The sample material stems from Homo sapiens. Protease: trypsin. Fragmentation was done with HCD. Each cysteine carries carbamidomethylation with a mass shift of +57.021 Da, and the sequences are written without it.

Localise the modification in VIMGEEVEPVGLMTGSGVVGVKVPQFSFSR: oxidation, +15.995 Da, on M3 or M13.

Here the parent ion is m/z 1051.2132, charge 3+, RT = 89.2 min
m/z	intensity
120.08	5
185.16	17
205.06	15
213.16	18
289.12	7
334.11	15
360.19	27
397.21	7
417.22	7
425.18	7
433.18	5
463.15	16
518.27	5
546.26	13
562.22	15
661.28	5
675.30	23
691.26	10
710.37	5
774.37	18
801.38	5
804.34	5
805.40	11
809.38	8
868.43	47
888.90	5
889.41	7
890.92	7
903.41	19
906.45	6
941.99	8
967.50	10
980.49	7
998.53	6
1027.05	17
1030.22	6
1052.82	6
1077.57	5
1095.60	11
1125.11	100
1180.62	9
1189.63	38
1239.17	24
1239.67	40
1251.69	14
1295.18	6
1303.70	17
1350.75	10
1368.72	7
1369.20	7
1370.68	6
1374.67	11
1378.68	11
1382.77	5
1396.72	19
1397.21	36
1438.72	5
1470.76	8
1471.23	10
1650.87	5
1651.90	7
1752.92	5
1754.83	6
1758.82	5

Compatible with b3 at 360.19, y22++ at 1125.11 and y23++ at 1189.63: M3. Not compatible: M13. The modification lies on M3, hence VIM[Oxidation]GEEVEPVGLMTGSGVVGVKVPQFSFSR.

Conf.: 0.99
Annotated peaks: y7 = 868.43, y8 = 967.50, y9 = 1095.60, y11 = 1251.69, y12 = 1350.75, y18++ = 941.99, y19++ = 998.53, y20++ = 1027.05, y22++ = 1125.11, y23++ = 1189.63, y24++ = 1239.17, y25++ = 1303.70, y27++ = 1396.72, y28+++ = 980.49, b2 = 213.16, b3 = 360.19, b4 = 417.22, b5 = 546.26, b6 = 675.30, b7 = 774.37, b8 = 903.41, y23-H2O++ = 1180.62, y25-NH3++ = 1295.18, b7-CH4SO = 710.37, a2 = 185.16, a5 = 518.27, int M[Oxidation]G = 205.06, int M[Oxidation]GE = 334.11, int M[Oxidation]GEE = 463.15, immonium F = 120.08, y24++ isotope = 1239.67